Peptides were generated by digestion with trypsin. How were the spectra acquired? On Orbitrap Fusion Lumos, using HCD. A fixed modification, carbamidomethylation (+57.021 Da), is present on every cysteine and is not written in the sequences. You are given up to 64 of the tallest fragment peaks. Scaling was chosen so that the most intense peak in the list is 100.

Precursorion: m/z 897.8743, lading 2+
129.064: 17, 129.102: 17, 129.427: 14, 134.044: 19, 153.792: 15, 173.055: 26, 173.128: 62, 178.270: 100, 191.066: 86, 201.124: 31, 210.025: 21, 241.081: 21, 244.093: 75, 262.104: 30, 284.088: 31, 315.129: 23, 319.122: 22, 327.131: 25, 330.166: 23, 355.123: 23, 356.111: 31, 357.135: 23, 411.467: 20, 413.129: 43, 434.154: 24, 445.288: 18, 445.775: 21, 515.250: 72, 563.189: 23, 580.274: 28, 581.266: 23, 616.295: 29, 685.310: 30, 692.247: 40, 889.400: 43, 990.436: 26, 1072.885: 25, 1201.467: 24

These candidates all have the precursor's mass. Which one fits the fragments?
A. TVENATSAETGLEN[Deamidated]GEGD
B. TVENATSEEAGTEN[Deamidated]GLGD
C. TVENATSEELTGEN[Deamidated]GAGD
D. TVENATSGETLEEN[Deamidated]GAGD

It's D: TVENATSGETLEEN[Deamidated]GAGD. b and y ions matched in the spectrum: 6 for A, 6 for B, 10 for C and 13 for D.

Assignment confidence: confident, 98%
Peak identities: 191.066 = y2; 244.093 = y3-18; 515.250 = b5; 173.128 = a2; 889.400 = b9; 692.247 = y7; 201.124 = b2; 685.310 = b7-18; 262.104 = y3; 616.295 = b6; 173.055 = y2-18; 990.436 = b10; 434.154 = y5; 563.189 = y6; 315.129 = int(ENA); 330.166 = b3; 319.122 = y4; 134.044 = y1; 129.064 = int(GA)